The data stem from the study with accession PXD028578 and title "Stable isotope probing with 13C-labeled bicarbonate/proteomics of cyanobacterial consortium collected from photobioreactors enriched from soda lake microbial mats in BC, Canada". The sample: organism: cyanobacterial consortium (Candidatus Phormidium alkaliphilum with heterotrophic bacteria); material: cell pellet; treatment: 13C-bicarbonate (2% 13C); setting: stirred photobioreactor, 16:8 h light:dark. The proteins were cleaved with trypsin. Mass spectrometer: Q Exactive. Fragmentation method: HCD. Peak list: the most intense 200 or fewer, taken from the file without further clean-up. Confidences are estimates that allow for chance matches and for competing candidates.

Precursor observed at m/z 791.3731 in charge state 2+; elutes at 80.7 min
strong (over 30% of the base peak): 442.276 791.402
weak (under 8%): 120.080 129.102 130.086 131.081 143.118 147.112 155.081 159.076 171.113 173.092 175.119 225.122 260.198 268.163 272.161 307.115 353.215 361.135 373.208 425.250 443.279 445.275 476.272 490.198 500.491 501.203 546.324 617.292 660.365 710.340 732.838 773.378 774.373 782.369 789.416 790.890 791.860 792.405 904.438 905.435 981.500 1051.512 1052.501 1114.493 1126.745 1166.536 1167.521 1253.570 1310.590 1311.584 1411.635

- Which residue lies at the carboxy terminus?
  Lysine, written K.

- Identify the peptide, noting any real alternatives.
    VATGSDFDENTGQIK (99%)

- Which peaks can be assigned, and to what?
  y1 = 147.112 | y2 = 260.198 | y4 = 445.275 | y5 = 546.324 | y6 = 660.365 | y7 = 789.416 | y8 = 904.438 | y9 = 1051.512 | y10 = 1166.536 | y11 = 1253.570 | y12 = 1310.590 | y13 = 1411.635 | b2 = 171.113 | b3 = 272.161 | y1-H2O = 129.102 | y1-NH3 = 130.086 | y14-H2O++ = 732.838 | a2 = 143.118 | prec-H2O++ = 782.369 | internal TGSD = 361.135 | Imm-F = 120.080 | y8 13C = 905.435 | y12 13C = 1311.584

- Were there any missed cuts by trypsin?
  No.